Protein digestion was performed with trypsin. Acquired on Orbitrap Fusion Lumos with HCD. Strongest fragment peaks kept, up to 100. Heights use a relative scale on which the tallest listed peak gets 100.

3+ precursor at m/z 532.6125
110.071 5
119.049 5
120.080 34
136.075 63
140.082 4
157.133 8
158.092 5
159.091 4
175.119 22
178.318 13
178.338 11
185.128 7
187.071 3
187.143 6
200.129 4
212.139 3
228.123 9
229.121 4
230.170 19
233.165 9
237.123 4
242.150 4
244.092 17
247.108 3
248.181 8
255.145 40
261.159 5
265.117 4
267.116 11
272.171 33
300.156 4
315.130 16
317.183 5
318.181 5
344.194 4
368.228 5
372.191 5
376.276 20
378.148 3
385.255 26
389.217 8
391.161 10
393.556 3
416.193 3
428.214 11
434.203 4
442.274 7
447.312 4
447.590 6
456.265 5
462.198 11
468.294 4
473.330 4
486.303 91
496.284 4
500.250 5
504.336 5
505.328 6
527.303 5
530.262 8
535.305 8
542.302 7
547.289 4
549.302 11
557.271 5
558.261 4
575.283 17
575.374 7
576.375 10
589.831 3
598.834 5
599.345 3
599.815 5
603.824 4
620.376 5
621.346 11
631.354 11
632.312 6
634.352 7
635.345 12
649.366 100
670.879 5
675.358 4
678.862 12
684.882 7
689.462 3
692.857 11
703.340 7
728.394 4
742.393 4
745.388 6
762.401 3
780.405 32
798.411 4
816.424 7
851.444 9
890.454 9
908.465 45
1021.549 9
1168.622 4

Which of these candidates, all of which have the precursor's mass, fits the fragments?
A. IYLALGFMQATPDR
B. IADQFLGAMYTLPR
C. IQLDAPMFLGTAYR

Select B (IADQFLGAMYTLPR). Matches (b and y ions) = 1 for A, 16 for B and 2 for C.

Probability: 99%
What each peak is:
* 120.080 = immonium F
* 136.075 = immonium Y
* 157.133 = a2
* 158.092 = y1-NH3
* 175.119 = y1
* 185.128 = b2
* 187.071 = internal-AD
* 233.165 = internal-FL-CO
* 237.123 = internal-YT-CO
* 242.150 = internal-LGA
* 244.092 = internal-DQ
* 247.108 = internal-YT-H2O
* 255.145 = y2-NH3
* 261.159 = internal-FL
* 265.117 = internal-YT
* 272.171 = y2
* 300.156 = b3
* 315.130 = internal-ADQ
* 318.181 = internal-FLG
* 368.228 = y3-NH3
* 385.255 = y3
* 389.217 = internal-QFL
* 391.161 = internal-DQF
* 428.214 = b4
* 462.198 = internal-ADQF
* 468.294 = y4-H2O
* 486.303 = y4
* 547.289 = a5
* 557.271 = b5-H2O
* 558.261 = b5-NH3
* 575.283 = b5
* 631.354 = y5-H2O
* 649.366 = y5
* 745.388 = b7
* 762.401 = y6-H2O
* 780.405 = y6
* 798.411 = b8-H2O
* 816.424 = b8
* 851.444 = y7
* 890.454 = y8-H2O
* 908.465 = y8
* 1021.549 = y9
* 1168.622 = y10